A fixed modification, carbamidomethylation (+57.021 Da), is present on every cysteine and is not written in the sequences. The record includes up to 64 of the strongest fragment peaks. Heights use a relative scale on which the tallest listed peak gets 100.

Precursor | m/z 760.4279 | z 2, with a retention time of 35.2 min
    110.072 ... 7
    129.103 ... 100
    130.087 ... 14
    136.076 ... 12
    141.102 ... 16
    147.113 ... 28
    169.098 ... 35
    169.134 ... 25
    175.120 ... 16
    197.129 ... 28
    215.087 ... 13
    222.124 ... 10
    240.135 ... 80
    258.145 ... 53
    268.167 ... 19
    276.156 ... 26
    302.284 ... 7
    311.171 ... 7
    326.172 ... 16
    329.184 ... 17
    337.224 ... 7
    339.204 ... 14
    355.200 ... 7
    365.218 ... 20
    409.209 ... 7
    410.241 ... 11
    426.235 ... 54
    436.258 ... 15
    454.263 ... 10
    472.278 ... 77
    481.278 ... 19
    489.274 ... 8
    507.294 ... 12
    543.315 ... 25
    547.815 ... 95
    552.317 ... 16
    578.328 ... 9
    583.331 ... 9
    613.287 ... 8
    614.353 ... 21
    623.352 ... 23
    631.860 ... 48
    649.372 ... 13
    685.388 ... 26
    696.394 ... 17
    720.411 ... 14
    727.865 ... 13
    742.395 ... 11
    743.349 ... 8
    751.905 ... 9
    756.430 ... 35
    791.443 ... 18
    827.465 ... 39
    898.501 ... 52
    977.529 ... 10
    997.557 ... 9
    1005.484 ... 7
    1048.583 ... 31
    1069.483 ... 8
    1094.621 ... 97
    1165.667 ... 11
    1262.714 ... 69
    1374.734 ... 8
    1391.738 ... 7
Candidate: KEPAPVAAAAAAPVEK, almost certain
Mods: none
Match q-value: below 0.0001
Source protein: Uncharacterized protein (Esi_0311_0009, D7FWQ9)
Organism: Ectocarpus siliculosus
Annotation:
129.103: y1-H2O
130.087: y1-NH3
141.102: internal PA-CO
147.113: y1
169.098: internal PA
169.134: internal PV-CO
197.129: internal PV
240.135: b2-H2O
258.145: b2
268.167: internal APV
276.156: y2
311.171: internal AAAP
326.172: internal PVE
339.204: internal APVA
355.200: b3
365.218: internal PAPV
409.209: b4-NH3
410.241: internal PVAAA
426.235: b4
436.258: internal PAPVA
454.263: y4-H2O
472.278: y4
481.278: internal PVAAAA
489.274: b11(2+)
507.294: internal PAPVAA
543.315: y5
547.815: y12(2+)
583.331: y13(2+)
614.353: y6
623.352: y14-NH3(2+)
631.860: y14(2+)
685.388: y7
756.430: y8
827.465: y9
898.501: y10
1048.583: b12
1094.621: y12
1165.667: y13
1262.714: y14
1374.734: y15-NH3

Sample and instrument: Organism(s): Ectocarpus siliculosus. The sample: strain: Ec32; material: histones from isolated nuclei; extract: acid-extracted histones, SDS-PAGE gel band, protease digest. Proteolysis: trypsin. Instrument: Q Exactive HF-X; fragmentation: HCD.